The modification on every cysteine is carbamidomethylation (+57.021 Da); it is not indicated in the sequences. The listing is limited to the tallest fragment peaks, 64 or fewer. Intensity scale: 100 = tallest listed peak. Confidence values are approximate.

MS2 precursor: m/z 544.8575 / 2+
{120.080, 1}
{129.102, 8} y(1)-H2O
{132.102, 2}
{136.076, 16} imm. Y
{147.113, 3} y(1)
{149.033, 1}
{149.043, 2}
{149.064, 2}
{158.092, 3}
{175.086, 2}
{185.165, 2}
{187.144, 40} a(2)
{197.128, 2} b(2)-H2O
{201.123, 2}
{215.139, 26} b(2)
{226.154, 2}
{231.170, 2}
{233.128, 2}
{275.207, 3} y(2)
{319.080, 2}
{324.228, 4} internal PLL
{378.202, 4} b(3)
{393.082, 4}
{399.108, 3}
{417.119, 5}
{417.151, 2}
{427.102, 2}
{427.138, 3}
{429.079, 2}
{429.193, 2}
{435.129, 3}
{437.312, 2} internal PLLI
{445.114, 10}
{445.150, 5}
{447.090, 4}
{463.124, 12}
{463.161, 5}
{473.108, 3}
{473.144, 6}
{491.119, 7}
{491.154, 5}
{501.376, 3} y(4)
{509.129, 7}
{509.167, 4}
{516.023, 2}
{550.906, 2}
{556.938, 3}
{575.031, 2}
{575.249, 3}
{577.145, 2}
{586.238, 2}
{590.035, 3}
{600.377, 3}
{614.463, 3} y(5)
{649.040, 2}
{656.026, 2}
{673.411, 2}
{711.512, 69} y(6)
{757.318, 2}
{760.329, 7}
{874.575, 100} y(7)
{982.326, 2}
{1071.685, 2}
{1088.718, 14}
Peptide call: TLYPLLIKK
Confidence: 99%
Modified residues: none
Formula: C54H93N11O12
Mass error: -0.1 ppm
Bond coverage: 6 of 8
Protein's organism: Homo sapiens
Observed mass: 1087.700 Da
Residues the ladder does not order: T1-L2

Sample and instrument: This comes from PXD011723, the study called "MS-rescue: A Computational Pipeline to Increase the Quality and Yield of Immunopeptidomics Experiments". The sample derives from Homo sapiens. Prep note: protease digestion skipped. Spectrometer: Orbitrap Fusion Lumos.